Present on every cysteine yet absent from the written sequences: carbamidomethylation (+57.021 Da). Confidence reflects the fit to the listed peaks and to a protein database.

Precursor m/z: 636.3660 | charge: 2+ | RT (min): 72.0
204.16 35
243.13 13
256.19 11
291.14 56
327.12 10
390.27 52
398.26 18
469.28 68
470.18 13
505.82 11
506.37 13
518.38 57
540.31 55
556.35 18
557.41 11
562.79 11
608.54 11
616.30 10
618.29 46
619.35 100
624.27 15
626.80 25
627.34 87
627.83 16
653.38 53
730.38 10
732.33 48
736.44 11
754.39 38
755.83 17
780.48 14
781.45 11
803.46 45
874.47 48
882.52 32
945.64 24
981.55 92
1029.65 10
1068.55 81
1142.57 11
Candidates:
- AALAAAALTQVSGK (near certain, 99%)
Modified residues: none; Calculated mass: 1270.7245 Da; Precursor mass error: -5.5 ppm; Explained intensity: 81%; Backbone bonds with an ion: 10 of 13; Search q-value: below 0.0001; Protein match: Small EDRK-rich factor-like N-terminal domain-containing protein (AB1Y20_018123, A0AB34JQ11); Location: 132-145; Species: Prymnesium parvum
Ion assignments: 619.35 y6, 981.55 b11, 627.34 parent-H2O²⁺, 1068.55 b12, 469.28 b6, 518.38 y5, 291.14 y3, 540.31 b7, 653.38 b8, 390.27 y4, 732.33 y7, 874.47 y9, 803.46 y8, 754.39 b9, 204.16 y2, 882.52 b10, 945.64 y10, 556.35 y12-H2O²⁺, 398.26 b5, 470.18 b6 isotope, 256.19 b3, 736.44 b9-H2O, 327.12 b4

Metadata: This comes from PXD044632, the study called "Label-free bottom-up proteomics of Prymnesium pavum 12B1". Species sampled: Prymnesium parvum. Conditions of this sample: strain: 12B1; material: lyophilized cell pellet; extract: tryptic peptides (urea/SDS lysate). The protease used was trypsin. Instrument: Orbitrap Fusion (fragmentation by CID). Fragment m/z values are accurate only to about 0.5.